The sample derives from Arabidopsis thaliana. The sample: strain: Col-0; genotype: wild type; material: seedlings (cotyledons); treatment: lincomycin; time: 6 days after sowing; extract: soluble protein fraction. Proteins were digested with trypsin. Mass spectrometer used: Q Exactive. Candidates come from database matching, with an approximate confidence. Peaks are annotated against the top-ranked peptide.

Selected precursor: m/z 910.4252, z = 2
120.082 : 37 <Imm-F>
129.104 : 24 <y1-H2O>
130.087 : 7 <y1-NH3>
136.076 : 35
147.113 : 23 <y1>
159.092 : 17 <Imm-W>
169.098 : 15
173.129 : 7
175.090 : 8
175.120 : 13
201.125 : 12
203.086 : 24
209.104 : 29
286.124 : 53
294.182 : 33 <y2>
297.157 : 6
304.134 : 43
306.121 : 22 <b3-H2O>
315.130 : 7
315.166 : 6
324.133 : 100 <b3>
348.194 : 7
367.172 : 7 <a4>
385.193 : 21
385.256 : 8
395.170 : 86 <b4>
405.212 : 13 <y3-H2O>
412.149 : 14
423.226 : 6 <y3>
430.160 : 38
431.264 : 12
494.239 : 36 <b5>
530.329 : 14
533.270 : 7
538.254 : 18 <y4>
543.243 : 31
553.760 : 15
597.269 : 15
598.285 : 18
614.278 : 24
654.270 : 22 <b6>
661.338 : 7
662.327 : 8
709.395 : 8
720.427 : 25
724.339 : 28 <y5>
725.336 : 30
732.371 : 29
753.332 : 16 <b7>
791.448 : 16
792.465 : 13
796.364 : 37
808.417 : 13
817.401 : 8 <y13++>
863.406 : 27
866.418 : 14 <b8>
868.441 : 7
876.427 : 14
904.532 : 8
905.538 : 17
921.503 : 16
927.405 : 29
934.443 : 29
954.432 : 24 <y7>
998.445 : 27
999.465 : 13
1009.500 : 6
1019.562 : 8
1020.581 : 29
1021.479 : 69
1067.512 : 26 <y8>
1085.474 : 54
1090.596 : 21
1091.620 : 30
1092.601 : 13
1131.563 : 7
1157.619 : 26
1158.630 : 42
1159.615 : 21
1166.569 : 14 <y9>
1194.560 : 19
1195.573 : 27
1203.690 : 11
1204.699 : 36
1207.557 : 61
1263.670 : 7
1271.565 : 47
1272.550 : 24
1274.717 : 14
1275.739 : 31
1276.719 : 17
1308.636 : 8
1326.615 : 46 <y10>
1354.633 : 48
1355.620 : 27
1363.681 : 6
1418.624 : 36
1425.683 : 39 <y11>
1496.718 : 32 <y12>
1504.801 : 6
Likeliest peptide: DAHAVC(cam)VLTEWDEFK
Estimated probability: 0.99
Modifications: carbamidomethylation on C6
Intensity explained: 30%
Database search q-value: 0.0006
Protein match: UDP-glucose 6-dehydrogenase 4 (UGD4, Q9FM01)
Residues: 412-426
Species: Arabidopsis thaliana
Precursor neutral mass: 1818.836 Da